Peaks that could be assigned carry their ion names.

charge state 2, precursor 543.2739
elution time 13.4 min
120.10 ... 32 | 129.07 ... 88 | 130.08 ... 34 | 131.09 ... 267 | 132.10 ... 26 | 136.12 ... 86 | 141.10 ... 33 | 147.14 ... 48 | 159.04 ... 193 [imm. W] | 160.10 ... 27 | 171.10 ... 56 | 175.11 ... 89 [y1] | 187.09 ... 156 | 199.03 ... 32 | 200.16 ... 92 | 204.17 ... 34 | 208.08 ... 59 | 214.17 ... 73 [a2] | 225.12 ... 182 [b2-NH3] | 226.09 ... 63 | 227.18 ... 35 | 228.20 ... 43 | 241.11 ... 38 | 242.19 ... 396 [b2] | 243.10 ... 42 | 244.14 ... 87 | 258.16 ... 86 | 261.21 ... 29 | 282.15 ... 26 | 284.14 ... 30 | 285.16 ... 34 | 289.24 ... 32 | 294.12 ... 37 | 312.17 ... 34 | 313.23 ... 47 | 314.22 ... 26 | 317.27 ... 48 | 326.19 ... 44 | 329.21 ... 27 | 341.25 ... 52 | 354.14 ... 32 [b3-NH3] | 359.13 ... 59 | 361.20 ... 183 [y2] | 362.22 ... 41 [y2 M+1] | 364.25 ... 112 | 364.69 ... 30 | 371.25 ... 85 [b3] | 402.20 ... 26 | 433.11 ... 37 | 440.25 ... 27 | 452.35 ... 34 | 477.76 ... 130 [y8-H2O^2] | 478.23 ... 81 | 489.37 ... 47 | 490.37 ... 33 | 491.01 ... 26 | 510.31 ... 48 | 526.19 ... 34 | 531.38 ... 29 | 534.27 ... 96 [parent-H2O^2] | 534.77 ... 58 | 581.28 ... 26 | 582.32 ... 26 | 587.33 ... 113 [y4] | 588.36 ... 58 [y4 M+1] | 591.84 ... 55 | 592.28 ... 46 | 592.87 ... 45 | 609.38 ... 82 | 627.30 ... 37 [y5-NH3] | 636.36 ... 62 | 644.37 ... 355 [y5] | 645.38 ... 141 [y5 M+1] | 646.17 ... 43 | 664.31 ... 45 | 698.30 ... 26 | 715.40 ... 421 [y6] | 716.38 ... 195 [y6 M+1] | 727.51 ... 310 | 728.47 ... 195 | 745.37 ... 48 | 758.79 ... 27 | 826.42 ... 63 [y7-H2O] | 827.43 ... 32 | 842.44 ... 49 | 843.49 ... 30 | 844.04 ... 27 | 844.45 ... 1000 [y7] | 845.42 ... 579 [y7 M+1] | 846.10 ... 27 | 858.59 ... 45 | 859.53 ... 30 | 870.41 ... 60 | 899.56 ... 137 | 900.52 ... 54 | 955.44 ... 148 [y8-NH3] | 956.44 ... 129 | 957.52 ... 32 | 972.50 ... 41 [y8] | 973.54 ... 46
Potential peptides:
  LQEAGPEWR [99%]
Modifications: none
Theoretical neutral mass: 1084.5302 Da
Mass error: +2.8 ppm
Share of listed intensity explained: 52%
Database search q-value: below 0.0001
Protein match: Transcription initiation factor IIB (tfb, A9A511)
Neutral mass: 1084.533 Da

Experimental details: The sample is from Nitrosopumilus maritimus SCM1. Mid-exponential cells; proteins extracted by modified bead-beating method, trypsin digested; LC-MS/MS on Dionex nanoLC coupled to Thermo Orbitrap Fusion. Experimental condition: strain: SCM1; material: whole cells; medium: trace metal clean medium with 1 mM ammonia. Protease used: trypsin. Mass spectrometer: Orbitrap Fusion. Low-resolution MS/MS; allow 0.5 m/z on fragment masses.